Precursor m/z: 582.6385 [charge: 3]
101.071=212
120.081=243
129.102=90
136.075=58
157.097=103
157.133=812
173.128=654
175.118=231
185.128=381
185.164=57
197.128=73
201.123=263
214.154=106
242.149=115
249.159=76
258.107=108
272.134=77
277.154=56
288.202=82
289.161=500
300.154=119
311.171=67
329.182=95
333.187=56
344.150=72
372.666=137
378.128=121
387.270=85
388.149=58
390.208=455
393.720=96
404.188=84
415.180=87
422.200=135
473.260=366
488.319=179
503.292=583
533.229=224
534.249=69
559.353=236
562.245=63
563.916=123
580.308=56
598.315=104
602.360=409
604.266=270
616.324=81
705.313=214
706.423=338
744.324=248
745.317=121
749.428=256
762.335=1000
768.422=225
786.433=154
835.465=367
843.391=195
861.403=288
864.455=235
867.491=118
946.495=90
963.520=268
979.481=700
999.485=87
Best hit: QLSISSIGVVGTAEDNR
Est. probability: 99%
Other possibilities: nothing close
Modified residues: none; Elemental formula: C72H124N22O28; Monoisotopic mass: 1744.8955 Da; Precursor error: -1.1 ppm; Share of listed intensity explained: 36%; Backbone bonds with an ion: 12 of 16; Measured neutral mass: 1744.894 Da
Matched peaks:
  175.12 y1
  289.16 y2
  404.19 y3
  533.23 y4
  604.27 y5
  705.31 y6
  762.34 y7
  861.40 y8
  242.15 b2
  329.18 b3
  616.32 b6
  786.43 b8
  272.13 y2-NH3
  744.32 y7-H2O
  372.67 y7-H2O++
  843.39 y8-H2O
  422.20 y8-H2O++
  999.49 y10-H2O
  311.17 b3-H2O
  598.32 b6-H2O
  768.42 b8-H2O
  867.49 b9-H2O
  101.07 a1
  214.15 a2

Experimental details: Sample organism: Homo sapiens. The method of fragmentation was HCD.